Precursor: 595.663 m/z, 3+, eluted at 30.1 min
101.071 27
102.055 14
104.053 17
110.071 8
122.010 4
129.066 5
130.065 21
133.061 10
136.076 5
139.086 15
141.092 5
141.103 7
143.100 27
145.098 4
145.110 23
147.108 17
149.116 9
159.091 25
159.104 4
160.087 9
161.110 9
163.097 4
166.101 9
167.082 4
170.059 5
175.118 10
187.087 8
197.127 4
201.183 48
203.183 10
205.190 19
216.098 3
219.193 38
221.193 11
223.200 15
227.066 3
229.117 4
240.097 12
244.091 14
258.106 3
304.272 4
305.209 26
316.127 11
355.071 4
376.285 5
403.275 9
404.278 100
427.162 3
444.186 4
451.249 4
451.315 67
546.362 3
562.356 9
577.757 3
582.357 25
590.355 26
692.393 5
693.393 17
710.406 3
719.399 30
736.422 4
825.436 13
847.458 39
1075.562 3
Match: (+304.21)-VWEQIDQMK(+304.21) (prob. 0.99)
Modified residues: an iTRAQ 8-plex tag on the N-terminus and an iTRAQ 8-plex tag on K9 | Chemical formula: C66[13C]14H129N19[15N]2O22S | From protein: Cytoplasmic dynein 1 heavy chain 1 (A0A3Q1GM75) | Residues: 1331-1339 | Taxon: Acanthochromis polyacanthus | Observed mass: 1783.967 Da | Order taken from the database: none
Peak identities:
101.071,imm(Q)
102.055,imm(E)
104.053,imm(M)
159.091,imm(W)
216.098,int(DQ-CO)
229.117,int(ID)
240.097,int(EQ-H2O)
244.091,int(DQ)
258.106,int(EQ)
305.209,tag ion
316.127,int(WE)
376.285,a1
404.278,b1
444.186,int(WEQ)
451.315,y1
562.356,a2
582.357,y2
590.355,b2
693.393,y3-NH3
710.406,y3
719.399,b3
825.436,y4
847.458,b4
1075.562,b6

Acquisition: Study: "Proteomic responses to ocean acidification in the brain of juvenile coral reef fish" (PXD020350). This one is from Acanthochromis polyacanthus. Recorded for this sample: material: whole brain; time: juvenile, 5 weeks old; extract: protein, tryptic peptides, SCX fractionated; mixed channels: control and elevated CO2 (short-term, long-term, inter-generational) for sensitive and tolerant parental phenotypes. Protein digestion was performed with trypsin. The peptides were measured on Q Exactive HF.